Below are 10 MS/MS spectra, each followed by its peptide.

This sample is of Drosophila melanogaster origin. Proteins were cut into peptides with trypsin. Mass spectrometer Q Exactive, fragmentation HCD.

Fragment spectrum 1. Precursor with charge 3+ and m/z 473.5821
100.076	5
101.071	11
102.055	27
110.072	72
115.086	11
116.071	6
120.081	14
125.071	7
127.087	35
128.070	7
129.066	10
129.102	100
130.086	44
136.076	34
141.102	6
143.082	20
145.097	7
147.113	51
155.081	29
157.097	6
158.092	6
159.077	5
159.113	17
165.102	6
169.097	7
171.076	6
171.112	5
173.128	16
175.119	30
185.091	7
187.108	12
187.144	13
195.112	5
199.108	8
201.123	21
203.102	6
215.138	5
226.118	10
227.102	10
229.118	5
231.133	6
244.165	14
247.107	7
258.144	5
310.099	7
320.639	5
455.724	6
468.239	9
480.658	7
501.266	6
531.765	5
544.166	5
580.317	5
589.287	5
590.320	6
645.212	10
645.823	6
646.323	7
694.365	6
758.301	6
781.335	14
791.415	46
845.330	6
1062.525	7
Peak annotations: {"147.113": "y(1) +K", "1062.525": "y(9)", "531.765": "y(9)++", "645.823": "y(11)++ +DL", "129.102": "y(1)-H2O", "130.086": "y(1)-NH3", "226.118": "b(2)-H2O", "227.102": "b(2)-NH3", "102.055": "immonium E", "646.323": "y(11)++ isotope"}
Call: KDLTEEDKEALK, probability 90%
Explained intensity: 29% | Observed mass: 1417.724 Da | Order not fixed by the main ion series: D2-L3, T4-L11

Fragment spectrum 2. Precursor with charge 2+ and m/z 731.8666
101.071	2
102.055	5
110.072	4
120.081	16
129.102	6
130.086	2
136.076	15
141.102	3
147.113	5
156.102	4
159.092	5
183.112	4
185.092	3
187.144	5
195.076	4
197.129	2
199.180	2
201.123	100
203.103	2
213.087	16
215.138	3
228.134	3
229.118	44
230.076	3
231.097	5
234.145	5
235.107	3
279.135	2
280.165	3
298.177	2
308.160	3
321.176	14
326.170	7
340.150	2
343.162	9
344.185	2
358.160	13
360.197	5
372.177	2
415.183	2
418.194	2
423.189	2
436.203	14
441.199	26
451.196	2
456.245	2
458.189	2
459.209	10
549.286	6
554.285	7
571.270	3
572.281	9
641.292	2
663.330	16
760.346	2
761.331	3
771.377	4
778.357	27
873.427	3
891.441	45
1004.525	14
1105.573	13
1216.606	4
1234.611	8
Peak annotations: {"147.113": "y(1) +K", "234.145": "y(2) +S", "321.176": "y(3) +S", "436.203": "y(4) +D", "549.286": "y(5) +L", "663.330": "y(6) +N", "778.357": "y(7) +D", "891.441": "y(8) +L", "1004.525": "y(9) +I", "1105.573": "y(10) +T", "1234.611": "y(11) +E", "229.118": "b(2) +DI", "358.160": "b(3) +E", "459.209": "b(4) +T", "129.102": "y(1)-H2O", "130.086": "y(1)-NH3", "418.194": "y(4)-H2O", "760.346": "y(7)-H2O", "761.331": "y(7)-NH3", "873.427": "y(8)-H2O", "1216.606": "y(11)-H2O", "340.150": "b(3)-H2O", "441.199": "b(4)-H2O", "554.285": "b(5)-H2O", "201.123": "a(2)", "187.144": "internal TI-CO", "197.129": "internal TI-H2O", "203.103": "internal ET-CO", "213.087": "internal ET-H2O", "215.138": "internal TI", "228.134": "internal NL", "230.076": "internal DN", "231.097": "internal ET", "343.162": "internal LDN", "456.245": "internal ILDN", "458.189": "internal DNLD", "102.055": "immonium E"}
Call: DIETILDNLDSSK, probability 99%
Explained intensity: 80% | Observed mass: 1461.719 Da | Order not fixed by the main ion series: D1-I2

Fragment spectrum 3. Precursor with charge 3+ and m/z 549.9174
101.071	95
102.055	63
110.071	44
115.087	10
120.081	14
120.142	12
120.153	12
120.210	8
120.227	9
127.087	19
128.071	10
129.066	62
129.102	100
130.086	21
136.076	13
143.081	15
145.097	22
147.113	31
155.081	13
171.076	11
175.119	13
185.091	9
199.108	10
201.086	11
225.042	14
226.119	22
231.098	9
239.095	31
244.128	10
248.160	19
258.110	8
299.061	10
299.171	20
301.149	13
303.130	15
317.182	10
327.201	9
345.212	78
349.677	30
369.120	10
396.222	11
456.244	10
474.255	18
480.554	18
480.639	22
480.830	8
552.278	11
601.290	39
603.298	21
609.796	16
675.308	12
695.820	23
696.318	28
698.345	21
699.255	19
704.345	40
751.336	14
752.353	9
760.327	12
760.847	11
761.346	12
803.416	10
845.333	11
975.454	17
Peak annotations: {"147.113": "y(1) +K", "248.160": "y(2) +T", "345.212": "y(3) +P", "474.255": "y(4) +E", "603.298": "y(5) +E", "704.345": "y(6) +T", "803.416": "y(7) +V", "975.454": "y(9) +GD", "552.278": "y(10)++ +K", "609.796": "y(11)++ +D", "695.820": "y(13)++ +GD", "129.066": "b(2) +GA", "258.110": "b(3) +E", "845.333": "b(9)", "129.102": "y(1)-H2O", "130.086": "y(1)-NH3", "327.201": "y(3)-H2O", "456.244": "y(4)-H2O", "751.336": "y(14)-H2O++", "101.071": "a(2)", "199.108": "internal PT", "201.086": "internal AE", "231.098": "internal TE", "244.128": "internal DK", "301.149": "internal DKG", "102.055": "immonium E", "696.318": "y(13)++ isotope"}
Call: GAEGDDKGDVTEEPTK, probability 99%
Explained intensity: 56% | Observed mass: 1646.730 Da | Order not fixed by the main ion series: G1-A2, G4-D5, G8-D9

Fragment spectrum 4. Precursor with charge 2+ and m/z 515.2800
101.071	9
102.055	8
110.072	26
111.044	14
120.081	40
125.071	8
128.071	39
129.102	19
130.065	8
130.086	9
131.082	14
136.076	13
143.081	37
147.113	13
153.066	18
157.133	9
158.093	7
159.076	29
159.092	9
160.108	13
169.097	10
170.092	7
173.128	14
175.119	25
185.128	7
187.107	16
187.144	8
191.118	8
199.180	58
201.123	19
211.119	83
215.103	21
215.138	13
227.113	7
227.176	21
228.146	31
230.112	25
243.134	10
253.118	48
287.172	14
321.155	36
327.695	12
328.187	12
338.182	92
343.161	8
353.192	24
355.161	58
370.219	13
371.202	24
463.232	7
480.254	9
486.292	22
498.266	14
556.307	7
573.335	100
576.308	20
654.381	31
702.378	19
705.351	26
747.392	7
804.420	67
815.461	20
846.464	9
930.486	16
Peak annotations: {"175.119": "y(1) +R", "573.335": "y(5)", "287.172": "y(5)++", "702.378": "y(6) +E", "815.461": "y(7) +L", "930.486": "y(8) +D", "215.103": "b(2) +VD", "328.187": "b(3) +L", "158.093": "y(1)-NH3", "556.307": "y(5)-NH3", "187.107": "a(2)", "102.055": "immonium E"}
Call: VDLEPTSIR, probability 99%
Explained intensity: 18% | Observed mass: 1028.545 Da | Order not fixed by the main ion series: P5-I8

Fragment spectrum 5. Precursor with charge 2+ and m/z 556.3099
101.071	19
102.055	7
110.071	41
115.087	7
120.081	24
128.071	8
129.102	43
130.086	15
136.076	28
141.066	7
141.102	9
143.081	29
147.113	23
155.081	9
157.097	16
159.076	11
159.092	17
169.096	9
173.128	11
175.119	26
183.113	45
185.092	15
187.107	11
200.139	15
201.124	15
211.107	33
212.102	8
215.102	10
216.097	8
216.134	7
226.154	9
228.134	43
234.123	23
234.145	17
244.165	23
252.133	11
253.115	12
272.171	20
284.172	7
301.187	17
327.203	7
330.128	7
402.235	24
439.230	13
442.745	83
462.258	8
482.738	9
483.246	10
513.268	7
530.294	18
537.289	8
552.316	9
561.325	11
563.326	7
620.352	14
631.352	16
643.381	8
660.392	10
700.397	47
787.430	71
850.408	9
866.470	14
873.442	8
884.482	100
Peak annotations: {"147.113": "y(1) +K", "244.165": "y(2) +P", "301.187": "y(3) +G", "402.235": "y(4) +T", "530.294": "y(5) +Q", "643.381": "y(6) +L", "700.397": "y(7) +G", "787.430": "y(8) +S", "884.482": "y(9) +P", "442.745": "y(9)++", "228.134": "b(2) +LN", "129.102": "y(1)-H2O", "130.086": "y(1)-NH3", "226.154": "y(2)-H2O", "513.268": "y(5)-NH3", "866.470": "y(9)-H2O", "211.107": "b(2)-NH3", "200.139": "a(2)", "141.066": "internal TG-H2O", "155.081": "internal GP", "157.097": "internal PS-CO", "159.076": "internal TG", "185.092": "internal PS", "212.102": "internal NP", "101.071": "immonium Q"}
Call: LNPSGLQTGPK, probability 99%
Explained intensity: 55% | Observed mass: 1110.605 Da | Order not fixed by the main ion series: L1-N2

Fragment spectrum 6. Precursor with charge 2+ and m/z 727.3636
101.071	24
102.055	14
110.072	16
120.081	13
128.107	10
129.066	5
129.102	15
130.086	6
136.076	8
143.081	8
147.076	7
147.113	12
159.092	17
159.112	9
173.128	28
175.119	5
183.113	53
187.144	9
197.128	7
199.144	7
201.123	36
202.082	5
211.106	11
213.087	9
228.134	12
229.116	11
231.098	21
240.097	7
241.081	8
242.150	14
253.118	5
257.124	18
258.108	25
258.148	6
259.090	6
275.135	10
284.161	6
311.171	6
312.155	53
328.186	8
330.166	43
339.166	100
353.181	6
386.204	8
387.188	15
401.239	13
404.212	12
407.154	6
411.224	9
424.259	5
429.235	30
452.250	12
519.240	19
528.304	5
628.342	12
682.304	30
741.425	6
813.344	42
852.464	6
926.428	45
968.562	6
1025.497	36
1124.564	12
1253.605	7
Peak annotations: {"147.113": "y(1) +K", "404.212": "y(3) +QE", "519.240": "y(4) +D", "682.304": "y(5) +Y", "813.344": "y(6) +M", "926.428": "y(7) +I", "1025.497": "y(8) +V", "1124.564": "y(9) +V", "1253.605": "y(10) +E", "201.123": "b(2) +VT", "330.166": "b(3) +E", "429.235": "b(4) +V", "528.304": "b(5) +V", "129.102": "y(1)-H2O", "130.086": "y(1)-NH3", "258.148": "y(2)-H2O", "386.204": "y(3)-H2O", "387.188": "y(3)-NH3", "183.113": "b(2)-H2O", "312.155": "b(3)-H2O", "411.224": "b(4)-H2O", "173.128": "a(2)", "401.239": "a(4)", "199.144": "internal VV", "211.106": "internal EV-H2O", "213.087": "internal TE-H2O", "229.116": "internal EV", "231.098": "internal TE", "240.097": "internal QE-H2O", "258.108": "internal QE", "328.186": "internal EVV", "407.154": "internal YDQ", "101.071": "immonium Q", "102.055": "immonium E", "136.076": "immonium Y"}
Call: VTEVVIMYDQEK, probability 99%
Explained intensity: 66% | Observed mass: 1452.713 Da | Order not fixed by the main ion series: V1-T2, Q10-E11

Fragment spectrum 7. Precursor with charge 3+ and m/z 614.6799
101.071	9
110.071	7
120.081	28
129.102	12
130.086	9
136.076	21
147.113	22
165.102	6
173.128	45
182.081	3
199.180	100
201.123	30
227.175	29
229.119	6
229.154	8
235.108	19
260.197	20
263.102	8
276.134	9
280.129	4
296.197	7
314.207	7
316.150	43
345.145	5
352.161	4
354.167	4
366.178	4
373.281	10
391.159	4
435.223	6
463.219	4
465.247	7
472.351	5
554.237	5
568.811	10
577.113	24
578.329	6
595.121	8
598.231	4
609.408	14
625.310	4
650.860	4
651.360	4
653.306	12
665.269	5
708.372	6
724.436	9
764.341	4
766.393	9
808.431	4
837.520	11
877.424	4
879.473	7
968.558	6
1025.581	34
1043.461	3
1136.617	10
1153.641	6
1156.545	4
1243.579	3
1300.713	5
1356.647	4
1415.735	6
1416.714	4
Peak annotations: {"147.113": "y(1) +K", "260.197": "y(2) +L", "373.281": "y(3) +I", "472.351": "y(4) +V", "609.408": "y(5) +H", "724.436": "y(6) +D", "837.520": "y(7) +L", "968.558": "y(8) +M", "1025.581": "y(9) +G", "1153.641": "y(10) +Q", "1300.713": "y(11) +F", "650.860": "y(11)++", "1415.735": "y(12) +D", "708.372": "y(12)++", "808.431": "y(14)++ +SL", "227.175": "b(2) +LL", "314.207": "b(3) +S", "129.102": "y(1)-H2O", "130.086": "y(1)-NH3", "1136.617": "y(10)-NH3", "568.811": "y(10)-NH3++", "296.197": "b(3)-H2O", "199.180": "a(2)", "173.128": "internal LS-CO", "201.123": "internal LS", "229.119": "internal LD", "235.108": "internal DF-CO", "263.102": "internal DF", "276.134": "internal FQ", "316.150": "internal SLD", "352.161": "internal DHV", "366.178": "internal LDH", "391.159": "internal DFQ", "463.219": "internal SLDF", "465.247": "internal LDHV", "101.071": "immonium Q", "110.071": "immonium H", "120.081": "immonium F", "651.360": "y(11)++ isotope"}
Call: LLSLDFQGMLDHVILK, probability 99%
Explained intensity: 78% | Observed mass: 1841.018 Da | Order not fixed by the main ion series: none

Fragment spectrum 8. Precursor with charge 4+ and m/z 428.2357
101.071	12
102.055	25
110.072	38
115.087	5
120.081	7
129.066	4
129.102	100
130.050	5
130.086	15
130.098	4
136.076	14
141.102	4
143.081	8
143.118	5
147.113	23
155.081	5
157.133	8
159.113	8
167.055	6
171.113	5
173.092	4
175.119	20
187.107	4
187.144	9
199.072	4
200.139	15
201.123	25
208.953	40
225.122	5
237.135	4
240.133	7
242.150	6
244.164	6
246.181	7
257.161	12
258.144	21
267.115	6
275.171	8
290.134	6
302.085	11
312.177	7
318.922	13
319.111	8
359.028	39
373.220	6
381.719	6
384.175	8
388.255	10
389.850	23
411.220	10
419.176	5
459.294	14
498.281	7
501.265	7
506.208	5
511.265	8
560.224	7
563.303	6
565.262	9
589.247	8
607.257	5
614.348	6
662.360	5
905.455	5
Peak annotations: {"147.113": "y(1) +K", "275.171": "y(2) +Q", "388.255": "y(3) +I", "459.294": "y(4) +A", "200.139": "b(2) +AK", "381.719": "b(7)++", "129.102": "y(1)-H2O", "130.086": "y(1)-NH3", "257.161": "y(2)-H2O", "258.144": "y(2)-NH3", "662.360": "internal PNTIHV", "101.071": "immonium Q", "102.055": "immonium E", "110.072": "immonium H"}
Call: AKPNTIHVSSSEAIQK, probability 90%
Explained intensity: 41% | Observed mass: 1708.914 Da | Order not fixed by the main ion series: A1-K2, P3-H7, V8-E12

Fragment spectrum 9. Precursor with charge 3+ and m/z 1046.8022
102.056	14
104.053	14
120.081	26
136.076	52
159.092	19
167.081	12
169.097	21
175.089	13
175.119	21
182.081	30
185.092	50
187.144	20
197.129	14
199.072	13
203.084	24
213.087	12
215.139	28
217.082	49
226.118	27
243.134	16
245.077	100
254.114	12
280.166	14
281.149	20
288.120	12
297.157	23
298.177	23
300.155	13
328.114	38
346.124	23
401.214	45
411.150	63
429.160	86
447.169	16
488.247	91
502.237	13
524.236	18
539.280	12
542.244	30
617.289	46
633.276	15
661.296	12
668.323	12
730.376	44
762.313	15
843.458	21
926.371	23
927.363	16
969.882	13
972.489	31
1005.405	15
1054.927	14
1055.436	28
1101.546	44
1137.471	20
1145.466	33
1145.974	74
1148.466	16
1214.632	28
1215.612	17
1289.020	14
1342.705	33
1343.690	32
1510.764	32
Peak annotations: {"175.119": "y(1) +R", "401.214": "y(3) +PE", "488.247": "y(4) +S", "617.289": "y(5) +E", "730.376": "y(6) +L", "843.458": "y(7) +I", "972.489": "y(8) +E", "1101.546": "y(9) +E", "1214.632": "y(10) +L", "1342.705": "y(12) +GA", "1510.764": "y(14) +PA", "203.084": "b(2) +MA", "502.237": "b(5) +IDA", "633.276": "b(6) +M", "762.313": "b(7) +E", "175.089": "a(2)", "226.118": "internal PAG", "297.157": "internal PAGA", "300.155": "internal AID", "539.280": "internal PAGALE", "102.056": "immonium E", "104.053": "immonium M", "136.076": "immonium Y"}
Call: MAIDAMEYDDEETNPAGALEEILESPER, probability 99%
Explained intensity: 38% | Observed mass: 3137.385 Da | Order not fixed by the main ion series: M1-A2, I3-A5, Y8-N14, P15-A16, G17-A18, P26-E27

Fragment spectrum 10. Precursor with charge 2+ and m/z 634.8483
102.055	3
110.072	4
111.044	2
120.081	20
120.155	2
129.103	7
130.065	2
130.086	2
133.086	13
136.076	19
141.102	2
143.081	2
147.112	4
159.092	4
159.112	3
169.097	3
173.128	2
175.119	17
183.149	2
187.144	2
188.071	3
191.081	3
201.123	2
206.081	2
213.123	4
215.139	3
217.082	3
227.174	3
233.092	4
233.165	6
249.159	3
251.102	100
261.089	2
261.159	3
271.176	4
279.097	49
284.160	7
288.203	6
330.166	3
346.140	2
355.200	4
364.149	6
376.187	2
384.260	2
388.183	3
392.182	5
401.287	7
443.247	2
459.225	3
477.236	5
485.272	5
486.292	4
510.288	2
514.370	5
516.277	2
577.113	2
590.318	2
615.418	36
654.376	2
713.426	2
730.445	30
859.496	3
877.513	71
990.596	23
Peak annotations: {"175.119": "y(1) +R", "288.203": "y(2) +L", "401.287": "y(3) +I", "514.370": "y(4) +L", "615.418": "y(5) +T", "730.445": "y(6) +D", "877.513": "y(7) +F", "990.596": "y(8) +I", "279.097": "b(2) +DY", "392.182": "b(3) +I", "271.176": "y(2)-NH3", "384.260": "y(3)-NH3", "859.496": "y(7)-H2O", "261.089": "b(2)-H2O", "251.102": "a(2)", "187.144": "internal TL-CO", "215.139": "internal TL", "217.082": "internal DT", "227.174": "internal LI", "233.165": "internal IF-CO", "261.159": "internal IF", "330.166": "internal DTL", "346.140": "internal FDT-H2O", "364.149": "internal FDT", "376.187": "internal IFD", "443.247": "internal DTLI", "477.236": "internal IFDT", "120.081": "immonium F", "136.076": "immonium Y"}
Call: DYIFDTLILR, probability 99%
Explained intensity: 79% | Observed mass: 1267.682 Da | Order not fixed by the main ion series: D1-Y2